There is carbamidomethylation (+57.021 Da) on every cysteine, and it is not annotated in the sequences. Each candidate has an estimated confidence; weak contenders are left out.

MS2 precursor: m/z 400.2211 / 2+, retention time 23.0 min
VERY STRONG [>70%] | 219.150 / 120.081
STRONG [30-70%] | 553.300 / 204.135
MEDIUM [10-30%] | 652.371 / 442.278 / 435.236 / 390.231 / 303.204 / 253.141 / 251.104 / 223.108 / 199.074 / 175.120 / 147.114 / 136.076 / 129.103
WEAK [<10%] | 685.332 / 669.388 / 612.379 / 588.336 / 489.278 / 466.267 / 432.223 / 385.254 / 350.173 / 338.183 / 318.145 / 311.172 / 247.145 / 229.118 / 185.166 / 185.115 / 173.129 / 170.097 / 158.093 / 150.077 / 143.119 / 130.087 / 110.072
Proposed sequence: FVSYVGK
Confidence: near certain, 99%
Mods: none
Chemical formula: C39H58N8O10
Precursor error: +0.1 ppm
Share of listed intensity explained: 68%
Protein match: Presenilin-associated rhomboid-like protein, mitochondrial (PARL, Q9H300)
Protein positions: 258-264
Taxon: Homo sapiens
Precursor neutral mass: 798.428 Da
Stretches of unproven order: none
Peak annotations: 147.11 y1; 204.14 y2; 303.20 y3; 466.27 y4; 553.30 y5; 652.37 y6; 247.15 b2; 129.10 y1-18; 130.09 y1-17; 219.15 a2; 223.11 int. SY-28; 251.10 int. SY; 350.17 int. VSY; 120.08 Imm-F; 136.08 Imm-Y

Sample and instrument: The sample under study is from Homo sapiens. Fragmentation type: HCD.